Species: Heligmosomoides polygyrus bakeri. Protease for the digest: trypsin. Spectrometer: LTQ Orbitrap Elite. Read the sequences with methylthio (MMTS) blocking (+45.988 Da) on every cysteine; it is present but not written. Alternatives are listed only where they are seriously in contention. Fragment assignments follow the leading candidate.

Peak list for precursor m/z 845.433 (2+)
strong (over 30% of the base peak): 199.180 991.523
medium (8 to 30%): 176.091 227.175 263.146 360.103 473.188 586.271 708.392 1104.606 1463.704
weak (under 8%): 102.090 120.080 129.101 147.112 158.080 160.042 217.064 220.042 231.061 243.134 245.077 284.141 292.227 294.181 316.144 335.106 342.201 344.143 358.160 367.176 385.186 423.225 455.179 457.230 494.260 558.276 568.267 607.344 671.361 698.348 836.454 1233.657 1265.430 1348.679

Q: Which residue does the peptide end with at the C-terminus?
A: K, lysine.

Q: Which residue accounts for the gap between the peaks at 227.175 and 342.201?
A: The step is 115.026; aspartate (D) has residue mass 115.027 and matches it.

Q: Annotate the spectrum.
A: y_1 at 147.112 | y_2 at 294.181 | y_3 at 423.225 | y_4 at 494.260 | y_5 at 607.344 | y_6 at 708.392 | y_8 at 991.523 | y_9 at 1104.606 | y_10 at 1233.657 | y_11 at 1348.679 | y_12 at 1463.704 | b_2 at 227.175 | b_3 at 342.201 | b_4 at 457.230 | b_5 at 586.271 | y_1-H2O at 129.101 | a_2 at 199.180 | a_5 at 558.276 | internal-DD at 231.061 | internal-EL at 243.134 | internal-DE at 245.077 | internal-PW at 284.141 | internal-LDD at 344.143 | internal-DEL at 358.160 | internal-DDE at 360.103 | internal-PWT-H2O at 367.176 | internal-PWT at 385.186 | internal-LDDE at 473.188 | internal-PWTLAE at 698.348 | immonium F at 120.080

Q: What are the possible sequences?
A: LLDDELPWTLAEFK
How sure: strong
Other contenders: none found